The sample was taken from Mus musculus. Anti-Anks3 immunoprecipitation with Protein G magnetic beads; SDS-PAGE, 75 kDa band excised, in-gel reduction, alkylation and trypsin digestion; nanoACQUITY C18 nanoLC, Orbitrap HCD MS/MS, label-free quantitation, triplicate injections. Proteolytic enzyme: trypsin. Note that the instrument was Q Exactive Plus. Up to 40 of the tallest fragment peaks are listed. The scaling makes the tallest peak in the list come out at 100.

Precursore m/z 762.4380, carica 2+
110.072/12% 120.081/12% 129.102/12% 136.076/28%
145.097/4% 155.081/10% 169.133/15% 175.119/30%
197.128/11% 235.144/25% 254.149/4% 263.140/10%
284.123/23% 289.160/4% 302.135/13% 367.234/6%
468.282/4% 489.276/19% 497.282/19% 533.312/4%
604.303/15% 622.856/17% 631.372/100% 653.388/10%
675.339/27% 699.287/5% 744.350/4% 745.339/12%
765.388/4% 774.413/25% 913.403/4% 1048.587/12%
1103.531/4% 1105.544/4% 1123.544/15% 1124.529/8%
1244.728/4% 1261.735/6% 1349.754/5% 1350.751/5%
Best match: YVPVGLLERPPQR
Certainty: probable, 90%
Other candidates: n/a
Mods: none | Chemical formula: C70H114N20O18 | Monoisotopic mass: 1522.8620 Da | Share of listed intensity explained: 56% | Bonds covered: 5 of 12 | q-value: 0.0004 | Source protein: tRNA-dihydrouridine(47) synthase [NAD(P)(+)]-like (Dus3l, Q91XI1) | Organism: Mus musculus | Precursor neutral mass: 1522.861 Da | Residues the ladder does not order: Y1-V2, P3-V4, G5-E8, P10-Q12
Fragment annotation:
y1	175.12
y4	497.28
y5	653.39
y9^2+	533.31
y11	1261.74
y11^2+	631.37
b2	263.14
b12	1349.75
y9-NH3	1048.59
y11-NH3^2+	622.86
a2	235.14
internal VP-CO	169.13
internal VP	197.13
internal PVG	254.15
internal PVGL	367.23
imm(Y)	136.08
b12 iso1	1350.75